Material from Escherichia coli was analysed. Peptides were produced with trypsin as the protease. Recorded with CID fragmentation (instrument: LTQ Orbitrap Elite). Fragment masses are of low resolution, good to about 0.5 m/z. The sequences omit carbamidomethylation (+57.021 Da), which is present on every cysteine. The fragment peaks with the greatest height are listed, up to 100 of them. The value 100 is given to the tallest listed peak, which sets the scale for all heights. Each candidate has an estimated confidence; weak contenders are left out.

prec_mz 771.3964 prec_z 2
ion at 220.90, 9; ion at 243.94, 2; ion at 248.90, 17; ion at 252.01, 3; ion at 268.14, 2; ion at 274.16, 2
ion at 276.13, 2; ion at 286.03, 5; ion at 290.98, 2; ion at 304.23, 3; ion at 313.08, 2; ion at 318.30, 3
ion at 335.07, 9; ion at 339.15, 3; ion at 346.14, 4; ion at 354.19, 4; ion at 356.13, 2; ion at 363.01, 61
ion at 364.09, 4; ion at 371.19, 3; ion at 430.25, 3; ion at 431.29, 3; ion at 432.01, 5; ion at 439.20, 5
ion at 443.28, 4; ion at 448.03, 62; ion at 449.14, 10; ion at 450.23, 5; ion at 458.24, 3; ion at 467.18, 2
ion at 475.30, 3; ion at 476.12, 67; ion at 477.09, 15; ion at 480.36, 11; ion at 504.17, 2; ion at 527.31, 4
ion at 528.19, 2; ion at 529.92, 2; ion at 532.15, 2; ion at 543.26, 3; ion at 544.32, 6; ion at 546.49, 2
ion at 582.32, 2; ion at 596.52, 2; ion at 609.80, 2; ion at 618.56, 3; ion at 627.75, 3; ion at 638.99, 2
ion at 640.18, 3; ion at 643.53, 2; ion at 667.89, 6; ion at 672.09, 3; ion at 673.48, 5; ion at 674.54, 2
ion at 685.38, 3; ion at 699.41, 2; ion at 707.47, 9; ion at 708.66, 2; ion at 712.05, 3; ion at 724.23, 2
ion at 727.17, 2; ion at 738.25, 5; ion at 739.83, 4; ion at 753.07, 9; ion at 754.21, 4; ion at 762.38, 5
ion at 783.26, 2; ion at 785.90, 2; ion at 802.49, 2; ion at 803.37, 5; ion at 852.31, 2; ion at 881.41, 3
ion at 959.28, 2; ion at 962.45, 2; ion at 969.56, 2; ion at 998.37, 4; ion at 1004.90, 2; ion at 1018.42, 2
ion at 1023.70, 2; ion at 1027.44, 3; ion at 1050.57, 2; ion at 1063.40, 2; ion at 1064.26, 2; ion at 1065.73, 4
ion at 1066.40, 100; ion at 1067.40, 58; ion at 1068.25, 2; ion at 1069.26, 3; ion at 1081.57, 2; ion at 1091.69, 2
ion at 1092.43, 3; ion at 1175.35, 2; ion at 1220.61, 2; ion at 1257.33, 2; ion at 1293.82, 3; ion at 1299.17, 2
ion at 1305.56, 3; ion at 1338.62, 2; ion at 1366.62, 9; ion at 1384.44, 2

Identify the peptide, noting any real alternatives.
(pyro)-QHNIPVYYTAQPK
ID confidence: 99%

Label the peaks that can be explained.
a2: 220.90
b2: 248.90
a3: 335.07
b3-NH3: 346.14
b3: 363.01
b3 iso1: 364.09
y4: 443.28
a4: 448.03
b4-H2O: 458.24
b4: 476.12
b4 iso1: 477.09
y5: 544.32
b6: 672.09
y7-H2O: 852.31
b8: 998.37
y9: 1066.40
y9 iso1: 1067.40

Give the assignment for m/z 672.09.
The identity of the m/z 672.09 peak is b6: the first 6 residues (QHNIPV), charge 1+.

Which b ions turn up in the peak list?
b2, b3, b4, b6 and b8.

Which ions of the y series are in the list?
y4, y5 and y9.

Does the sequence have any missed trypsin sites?
None present.